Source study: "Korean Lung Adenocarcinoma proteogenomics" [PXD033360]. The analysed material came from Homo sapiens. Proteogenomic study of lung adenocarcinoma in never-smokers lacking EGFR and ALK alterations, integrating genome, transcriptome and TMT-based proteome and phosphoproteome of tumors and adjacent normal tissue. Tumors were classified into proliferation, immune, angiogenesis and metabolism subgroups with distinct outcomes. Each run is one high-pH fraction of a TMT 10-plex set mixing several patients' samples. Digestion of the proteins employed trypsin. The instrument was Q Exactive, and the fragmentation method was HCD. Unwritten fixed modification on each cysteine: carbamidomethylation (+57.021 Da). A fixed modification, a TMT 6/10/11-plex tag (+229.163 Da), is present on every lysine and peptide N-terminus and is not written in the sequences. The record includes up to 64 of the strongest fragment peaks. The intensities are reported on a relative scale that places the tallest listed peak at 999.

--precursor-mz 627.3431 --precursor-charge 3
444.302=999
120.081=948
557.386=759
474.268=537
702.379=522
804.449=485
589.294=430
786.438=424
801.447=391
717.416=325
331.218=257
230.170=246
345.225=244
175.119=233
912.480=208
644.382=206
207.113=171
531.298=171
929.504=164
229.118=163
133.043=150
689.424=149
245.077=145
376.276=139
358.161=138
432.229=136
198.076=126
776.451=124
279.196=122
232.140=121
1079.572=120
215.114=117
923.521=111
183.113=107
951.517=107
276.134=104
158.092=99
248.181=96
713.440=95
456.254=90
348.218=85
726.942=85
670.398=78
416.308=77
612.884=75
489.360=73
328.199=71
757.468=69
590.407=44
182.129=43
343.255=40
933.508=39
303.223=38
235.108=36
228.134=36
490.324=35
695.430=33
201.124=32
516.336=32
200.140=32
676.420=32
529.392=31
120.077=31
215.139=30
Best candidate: TLLCSFQVLDELGR
Assignment confidence: near certain, 99%
Formula: C80[13C]4H139N20[15N]O25S
Calculated monoisotopic mass: 1879.0076 Da
Backbone bonds with an ion: 13 of 13
Species: Homo sapiens
Precursor neutral mass: 1879.007 Da
Residues whose order the peaks leave open: none
Marked peaks: {"y1": 175.119, "y2": 232.140, "y3": 345.225, "y4": 474.268, "y5": 589.294, "y6": 702.379, "y7": 801.447, "y8": 929.504, "b1": 331.218, "b2": 444.302, "b3": 557.386, "b4": 717.416, "b5": 804.449, "b6": 951.517, "b7": 1079.572, "y1-NH3": 158.092, "y2-NH3": 215.114, "y3-NH3": 328.199, "y4-H2O": 456.254, "y8-NH3": 912.480, "b5-H2O": 786.438, "b6-H2O": 933.508, "a1": 303.223, "a2": 416.308, "a3": 529.392, "a4": 689.424, "a5": 776.451, "a6": 923.521, "QV-CO internal": 200.140, "LD-CO internal": 201.124, "SF-CO internal": 207.113, "QV internal": 228.134, "LD internal": 229.118, "SF internal": 235.108, "DE internal": 245.077, "FQ internal": 276.134, "LDE internal": 358.161, "immonium F": 120.081, "immonium C(cam)": 133.043, "tag ion": 230.170}